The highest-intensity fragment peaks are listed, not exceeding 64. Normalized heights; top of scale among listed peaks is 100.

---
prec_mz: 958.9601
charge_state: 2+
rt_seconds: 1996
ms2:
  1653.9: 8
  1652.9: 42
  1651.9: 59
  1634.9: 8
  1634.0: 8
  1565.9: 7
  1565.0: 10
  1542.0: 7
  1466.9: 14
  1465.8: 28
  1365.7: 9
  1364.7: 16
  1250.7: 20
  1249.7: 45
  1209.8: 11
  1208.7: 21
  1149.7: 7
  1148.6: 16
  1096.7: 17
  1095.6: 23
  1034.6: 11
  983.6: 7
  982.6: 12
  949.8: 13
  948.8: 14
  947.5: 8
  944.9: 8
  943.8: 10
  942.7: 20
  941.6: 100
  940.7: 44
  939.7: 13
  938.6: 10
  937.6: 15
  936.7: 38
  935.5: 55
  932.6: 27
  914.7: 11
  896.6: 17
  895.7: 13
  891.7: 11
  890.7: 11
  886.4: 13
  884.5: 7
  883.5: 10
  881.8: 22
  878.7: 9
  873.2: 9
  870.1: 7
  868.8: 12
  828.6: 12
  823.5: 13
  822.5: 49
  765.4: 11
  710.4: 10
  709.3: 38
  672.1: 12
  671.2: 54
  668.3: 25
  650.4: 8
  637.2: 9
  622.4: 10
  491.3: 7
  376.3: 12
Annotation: 376.3 -> y3 +NSR; 491.3 -> y4 +D; 622.4 -> y5 +M; 709.3 -> y6 +S; 822.5 -> y7 +L; 935.5 -> y8 +I; 1034.6 -> y9 +V; 1148.6 -> y10 +N; 1249.7 -> y11 +T; 1364.7 -> y12 +D; 1465.8 -> y13 +T; 1651.9 -> y15 +SV; 890.7 -> y16(2+) +Q; 668.3 -> b6; 883.5 -> b8 +TN; 982.6 -> b9 +V; 1095.6 -> b10 +I; 1208.7 -> b11 +L; 1542.0 -> b14 +SMD; 828.6 -> b15(2+) +N; 650.4 -> b6-H2O; 710.4 -> y6 13C; 823.5 -> y7 13C; 884.5 -> b8 13C; 983.6 -> b9 13C; 1096.7 -> b10 13C; 1149.7 -> y10 13C; 1209.8 -> b11 13C; 1250.7 -> y11 13C; 1365.7 -> y12 13C; 1466.9 -> y13 13C; 1652.9 -> y15 13C
Hits:
- HQSVTDTNVILSMDNSR: firm, 99%
Calculated mass: 1915.9058 Da | Error: -0.1 ppm | Explained intensity: 52% | Backbone bonds with an ion: 14 of 16 | Protein: Keratin, type II cytoskeletal 2 epidermal (KRT2, P35908) | Taxon: Homo sapiens

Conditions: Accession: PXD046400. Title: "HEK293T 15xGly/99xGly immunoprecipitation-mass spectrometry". Sample origin: Homo sapiens. The sample: strain: HEK293T; material: cells; extract: anti-HA immunoprecipitate. The protease here was trypsin. For these measurements the instrument was LTQ Orbitrap Elite and fragmentation was done by CID. MS2 resolution: low (0.5 m/z tolerance).